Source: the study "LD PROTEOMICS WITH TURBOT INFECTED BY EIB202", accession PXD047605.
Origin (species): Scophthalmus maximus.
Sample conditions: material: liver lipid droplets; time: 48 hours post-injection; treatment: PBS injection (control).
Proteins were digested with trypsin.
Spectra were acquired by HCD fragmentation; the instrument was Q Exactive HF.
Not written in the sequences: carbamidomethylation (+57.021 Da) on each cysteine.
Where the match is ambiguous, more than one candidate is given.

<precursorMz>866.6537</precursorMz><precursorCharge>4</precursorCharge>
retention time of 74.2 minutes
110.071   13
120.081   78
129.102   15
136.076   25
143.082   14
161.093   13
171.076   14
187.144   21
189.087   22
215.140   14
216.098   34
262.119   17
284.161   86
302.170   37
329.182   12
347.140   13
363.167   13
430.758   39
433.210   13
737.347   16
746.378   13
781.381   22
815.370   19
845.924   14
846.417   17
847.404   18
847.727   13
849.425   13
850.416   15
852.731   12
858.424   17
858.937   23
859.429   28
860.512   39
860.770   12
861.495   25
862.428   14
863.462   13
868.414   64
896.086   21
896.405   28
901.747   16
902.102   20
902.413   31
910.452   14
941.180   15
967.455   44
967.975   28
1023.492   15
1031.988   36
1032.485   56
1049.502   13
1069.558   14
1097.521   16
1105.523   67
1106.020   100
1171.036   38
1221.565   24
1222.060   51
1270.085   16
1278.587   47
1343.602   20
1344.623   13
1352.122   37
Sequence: STLMNTLFNTMFENEEASHYQN(deam)GVYLRPR
Confidence in the match: high, 85%
Chemical formula: C151H227N41O49S2 | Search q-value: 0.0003 | Neutral mass: 3462.586 Da | Order taken from the database: S1-T2, N5-L7, E16-N22, G23-R29
Annotated peaks: {"110.071": "imm(H)", "120.081": "imm(F)", "136.076": "imm(Y)", "161.093": "a2", "171.076": "b2-H2O", "187.144": "internal TL-CO", "189.087": "b2", "215.140": "internal TL", "216.098": "internal NT", "262.119": "internal FN", "284.161": "b3-H2O", "302.170": "b3", "329.182": "internal NTL", "347.140": "internal MNT", "363.167": "internal FNT", "430.758": "y7++", "433.210": "b4", "737.347": "y18+++", "845.924": "y14++", "852.731": "y21+++", "860.512": "y7", "901.747": "y22+++", "910.452": "y15++", "967.455": "y16++", "1031.988": "y17++", "1032.485": "y17++ iso1", "1105.523": "y18++", "1106.020": "y18++ iso1", "1171.036": "y19++", "1221.565": "y20++", "1222.060": "y20++ iso1", "1270.085": "y21-NH3++", "1278.587": "y21++", "1343.602": "y22-NH3++", "1352.122": "y22++"}